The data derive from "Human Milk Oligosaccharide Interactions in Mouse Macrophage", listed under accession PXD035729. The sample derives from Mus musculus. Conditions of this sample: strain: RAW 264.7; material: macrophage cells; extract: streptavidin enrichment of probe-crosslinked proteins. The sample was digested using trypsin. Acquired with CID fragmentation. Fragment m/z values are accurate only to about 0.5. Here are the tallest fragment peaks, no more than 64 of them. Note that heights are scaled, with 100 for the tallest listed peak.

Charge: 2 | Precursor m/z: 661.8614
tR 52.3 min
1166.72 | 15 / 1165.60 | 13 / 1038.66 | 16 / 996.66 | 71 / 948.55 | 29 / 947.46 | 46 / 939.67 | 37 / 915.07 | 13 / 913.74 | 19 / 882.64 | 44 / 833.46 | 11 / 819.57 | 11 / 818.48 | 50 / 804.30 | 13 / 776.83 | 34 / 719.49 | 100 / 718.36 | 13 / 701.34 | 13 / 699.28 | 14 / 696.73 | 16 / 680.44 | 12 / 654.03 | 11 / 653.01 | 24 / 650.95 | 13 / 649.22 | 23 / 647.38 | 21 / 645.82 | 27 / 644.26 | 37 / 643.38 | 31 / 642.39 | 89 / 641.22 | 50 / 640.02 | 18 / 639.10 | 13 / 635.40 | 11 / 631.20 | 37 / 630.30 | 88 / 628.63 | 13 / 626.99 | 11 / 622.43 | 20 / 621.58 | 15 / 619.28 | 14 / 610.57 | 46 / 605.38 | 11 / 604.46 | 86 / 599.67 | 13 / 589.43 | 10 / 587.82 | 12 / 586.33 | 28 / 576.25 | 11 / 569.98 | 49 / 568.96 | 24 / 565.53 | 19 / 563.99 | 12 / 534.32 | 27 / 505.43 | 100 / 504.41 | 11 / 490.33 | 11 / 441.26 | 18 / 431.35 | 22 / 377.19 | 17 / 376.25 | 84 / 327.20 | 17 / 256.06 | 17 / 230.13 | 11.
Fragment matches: 376.25 = y_1+ +K[+229.1629] | 505.43 = y_2+ +E | 719.49 = y_4+ +DV | 882.64 = y_5+ +Y | 939.67 = y_6+ +G | 996.66 = y_7+ +G | 569.98 = y_9++ +AA | 327.20 = b_4+ | 441.26 = b_6+ +GG | 818.48 = b_9+ +YDV | 947.46 = b_10+ +E | 701.34 = b_8-H2O+ | 604.46 = y_3+ or b_7+ | 653.01 = p-H2O++ | 377.19 = y_1+ isotope | 819.57 = b_9+ isotope | 948.55 = b_10+ isotope
Call: ALAAGGYDVEK[+229.1629], probability 0.99
Chemical formula: C56[13C]4H96N13[15N]O19; Calculated monoisotopic mass: 1321.7081 Da; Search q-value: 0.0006; Observed mass: 1321.708 Da; Order not shown by the fragments: A1-L2, D8-V9